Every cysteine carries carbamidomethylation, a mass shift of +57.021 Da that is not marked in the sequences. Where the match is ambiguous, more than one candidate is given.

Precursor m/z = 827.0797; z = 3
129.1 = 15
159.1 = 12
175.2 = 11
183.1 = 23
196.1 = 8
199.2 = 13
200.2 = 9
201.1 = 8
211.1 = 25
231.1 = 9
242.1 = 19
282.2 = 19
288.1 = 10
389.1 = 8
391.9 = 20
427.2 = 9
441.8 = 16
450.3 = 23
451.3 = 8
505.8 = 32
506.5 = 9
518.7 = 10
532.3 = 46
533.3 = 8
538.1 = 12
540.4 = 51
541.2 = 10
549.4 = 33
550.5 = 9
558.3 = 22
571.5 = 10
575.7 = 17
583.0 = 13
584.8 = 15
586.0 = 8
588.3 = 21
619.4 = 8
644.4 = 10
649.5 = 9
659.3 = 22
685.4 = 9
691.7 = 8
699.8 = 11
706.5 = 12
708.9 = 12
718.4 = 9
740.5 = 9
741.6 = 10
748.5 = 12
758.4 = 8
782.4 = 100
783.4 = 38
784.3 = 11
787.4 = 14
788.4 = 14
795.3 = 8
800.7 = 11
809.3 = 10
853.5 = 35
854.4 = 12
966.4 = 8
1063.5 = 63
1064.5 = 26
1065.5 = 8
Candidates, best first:
#1 [Carbamyl]-PTPAKGYAAQSAETPLAPFSFER (prob. 65%)
Fragment assignments:
782.4 y6
1063.5 y9
532.3 y9++
783.4 y6 isotope
853.5 y7
549.4 b11-H2O++
1064.5 y9 isotope
558.3 b11++
391.9 y6++
242.1 b2
583.0 y10++
538.1 y4 or b5
854.4 y7 isotope
708.9 b14++
175.2 y1
649.5 b13-H2O++
427.2 y7++
685.4 y5
966.4 y8
758.4 b7

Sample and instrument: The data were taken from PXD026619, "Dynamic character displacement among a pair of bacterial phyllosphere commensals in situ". Species listed for the study: Rhizobium sp. Leaf68 and Sphingomonas sp. Leaf257. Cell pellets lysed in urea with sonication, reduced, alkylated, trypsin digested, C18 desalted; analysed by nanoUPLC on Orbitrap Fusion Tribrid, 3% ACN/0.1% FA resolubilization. Enzyme: trypsin. The instrument was Orbitrap Fusion, and the fragmentation method was HCD. Expect fragment mass errors of up to 0.5 m/z.